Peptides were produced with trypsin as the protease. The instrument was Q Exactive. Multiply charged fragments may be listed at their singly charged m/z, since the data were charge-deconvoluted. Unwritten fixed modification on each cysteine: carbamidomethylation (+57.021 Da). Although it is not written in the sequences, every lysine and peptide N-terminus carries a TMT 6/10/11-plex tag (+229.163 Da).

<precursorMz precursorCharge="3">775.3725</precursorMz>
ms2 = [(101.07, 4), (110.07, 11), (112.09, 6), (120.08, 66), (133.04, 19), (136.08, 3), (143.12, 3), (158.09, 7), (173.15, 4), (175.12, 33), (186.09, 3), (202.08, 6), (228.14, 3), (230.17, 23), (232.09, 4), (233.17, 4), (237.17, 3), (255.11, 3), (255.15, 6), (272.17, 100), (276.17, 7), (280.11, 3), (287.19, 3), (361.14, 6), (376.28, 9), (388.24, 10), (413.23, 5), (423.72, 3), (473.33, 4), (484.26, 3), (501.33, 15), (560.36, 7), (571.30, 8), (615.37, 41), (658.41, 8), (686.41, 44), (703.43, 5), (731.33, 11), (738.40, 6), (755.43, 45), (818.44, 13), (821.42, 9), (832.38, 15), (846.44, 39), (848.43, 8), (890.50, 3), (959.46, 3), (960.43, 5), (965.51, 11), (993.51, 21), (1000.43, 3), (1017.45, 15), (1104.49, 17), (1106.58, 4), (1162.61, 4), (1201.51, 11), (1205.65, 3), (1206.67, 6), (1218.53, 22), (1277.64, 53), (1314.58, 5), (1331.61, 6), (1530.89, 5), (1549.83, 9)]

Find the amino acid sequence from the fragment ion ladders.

Given a precursor m/z of 775.3725 and a charge of 3+, the neutral mass equals 2323.096 Da.

The y ladder begins at 19.018 (water plus a proton) and is read from the C-terminus:
y1 175.12: +156.10 = R
y2 276.17: +101.05 = T
y3 413.23: +137.06 = H
y4 484.26: +71.03 = A
y5 571.30: +87.04 = S
y6 731.33: +160.03 = C(+57.02)
y7 832.38: +101.05 = T
y8 960.43: +128.05 = Q
y9 1017.45: +57.02 = G
y10 1104.49: +87.04 = S
y11 1218.53: +114.04 = N
y12 1331.61: +113.08 = L/I
Interval from the last y ion to the full peptide (MH+): 992.49 = a gap, left open

The b ions, taken from the N-terminus, build up from a proton (1.007):
b1 287.19: +286.18 = G with the terminal +229.16
b2 388.24: +101.05 = T
b3 501.33: +113.09 = L/I
b4 615.37: +114.04 = N
b5 686.41: +71.04 = A
b6 846.44: +160.03 = C(+57.02)
b7 993.51: +147.07 = F
b8 1106.58: +113.07 = L/I

Peptide matched to the spectrum: GTINACFLNSGQTCSAHTR, computed mass 2323.100 Da. The masses do not tell L from I, so that choice is not read from the ladders.

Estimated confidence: firm, 99%
Fragment assignments: 101.07 [imm. Q] | 110.07 [imm. H] | 112.09 [imm. R-17] | 120.08 [imm. F] | 133.04 [imm. C(cam)] | 158.09 [y1-17] | 175.12 [y1] | 186.09 [int. NA] | 202.08 [int. NS] | 228.14 [int. IN] | 230.17 [cleaved tag] | 276.17 [y2] | 287.19 [b1] | 388.24 [b2] | 413.23 [y3] | 473.33 [a3] | 484.26 [y4] | 501.33 [b3] | 571.30 [y5] | 615.37 [b4] | 658.41 [a5] | 686.41 [b5] | 731.33 [y6] | 818.44 [a6] | 832.38 [y7] | 846.44 [b6] | 960.43 [y8] | 965.51 [a7] | 993.51 [b7] | 1000.43 [y9-17] | 1017.45 [y9] | 1104.49 [y10] | 1106.58 [b8] | 1201.51 [y11-17] | 1218.53 [y11] | 1314.58 [y12-17] | 1331.61 [y12]